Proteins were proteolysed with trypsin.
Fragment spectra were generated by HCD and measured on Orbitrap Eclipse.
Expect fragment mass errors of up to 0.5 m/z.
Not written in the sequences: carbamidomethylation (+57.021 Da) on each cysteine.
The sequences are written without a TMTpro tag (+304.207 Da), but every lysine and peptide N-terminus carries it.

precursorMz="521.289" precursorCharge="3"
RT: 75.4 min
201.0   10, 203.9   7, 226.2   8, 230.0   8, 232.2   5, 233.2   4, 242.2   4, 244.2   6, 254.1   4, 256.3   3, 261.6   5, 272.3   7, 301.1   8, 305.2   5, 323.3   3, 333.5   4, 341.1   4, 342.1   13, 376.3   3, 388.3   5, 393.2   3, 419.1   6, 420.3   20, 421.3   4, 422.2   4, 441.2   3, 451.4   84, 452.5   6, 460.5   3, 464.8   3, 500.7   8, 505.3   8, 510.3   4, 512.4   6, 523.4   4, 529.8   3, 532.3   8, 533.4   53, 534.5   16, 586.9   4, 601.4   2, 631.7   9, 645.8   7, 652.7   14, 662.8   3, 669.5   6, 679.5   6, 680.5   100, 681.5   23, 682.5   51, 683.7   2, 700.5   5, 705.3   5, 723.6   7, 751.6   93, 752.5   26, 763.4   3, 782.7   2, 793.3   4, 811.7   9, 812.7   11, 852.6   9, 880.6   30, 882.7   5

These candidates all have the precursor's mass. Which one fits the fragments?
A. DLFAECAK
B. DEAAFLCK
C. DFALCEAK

A (DLFAECAK). Matching the b and y ions to the spectrum gives 12 for A, 3 for B and 6 for C.

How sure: 99%
Matched peaks: 342.1 -> y3(2+), 376.3 -> b4(2+), 420.3 -> b1, 421.3 -> b1 M+1, 451.4 -> y1, 452.5 -> y1 M+1, 533.4 -> b2, 534.5 -> b2 M+1, 680.5 -> b3, 681.5 -> b3 M+1, 682.5 -> y3, 683.7 -> y3 M+1, 751.6 -> b4, 752.5 -> b4 M+1, 811.7 -> y4, 852.6 -> a5, 880.6 -> b5